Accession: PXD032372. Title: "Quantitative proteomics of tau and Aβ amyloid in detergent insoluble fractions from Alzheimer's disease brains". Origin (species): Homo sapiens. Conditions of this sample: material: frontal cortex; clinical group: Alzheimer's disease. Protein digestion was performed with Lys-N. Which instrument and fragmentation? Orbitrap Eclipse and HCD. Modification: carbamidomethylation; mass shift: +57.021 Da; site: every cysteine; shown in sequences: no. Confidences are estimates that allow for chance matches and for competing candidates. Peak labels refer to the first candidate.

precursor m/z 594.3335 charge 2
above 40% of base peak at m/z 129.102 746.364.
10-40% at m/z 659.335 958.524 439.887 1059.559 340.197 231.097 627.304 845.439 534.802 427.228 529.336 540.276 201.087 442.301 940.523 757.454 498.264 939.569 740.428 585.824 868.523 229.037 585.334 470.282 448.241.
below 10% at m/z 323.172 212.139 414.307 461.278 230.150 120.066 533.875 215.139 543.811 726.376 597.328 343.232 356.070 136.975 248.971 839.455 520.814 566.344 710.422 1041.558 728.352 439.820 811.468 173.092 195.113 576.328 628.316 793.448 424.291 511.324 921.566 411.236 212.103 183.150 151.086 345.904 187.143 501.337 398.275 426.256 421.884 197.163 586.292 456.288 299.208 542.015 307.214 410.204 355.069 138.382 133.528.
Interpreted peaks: y1 120.066, y4 448.241, y6 659.335, y7 746.364, y8 845.439, y9 958.524, y10 1059.559, b2 230.150, b3 343.232, b4 442.301, b5 529.336, b7 740.428, b8 868.523, b9 939.569, b9^2 470.282, b10^2 534.802, y2-H2O 231.097, y7-H2O 728.352, y9-H2O 940.523, y10-H2O 1041.558, b2-H2O 212.139, b4-H2O 424.291, b5-H2O 511.324, b8-NH3^2 426.256, b9-H2O 921.566, b9-H2O^2 461.278, a4 414.307, a5 501.337, p-H2O^2 585.334, p-NH3^2 585.824, int(AE-CO) 173.092, int(TL-CO) 187.143, int(AE) 201.087, int(PN) 212.103, int(TL) 215.139, int(PNK) 340.197, int(PNKA) 411.236, int(SPNK) 427.228, int(PNKAE) 540.276
First choice: KTLVSPNKAET - near certain, 99%
Mods: none
Elemental formula: C51H90N14O18
Matched intensity: 57%
Protein: Breast carcinoma-amplified sequence 1 (BCAS1, O75363)
Species: Homo sapiens
Precursor neutral mass: 1186.652 Da
Order taken from the database: P6-N7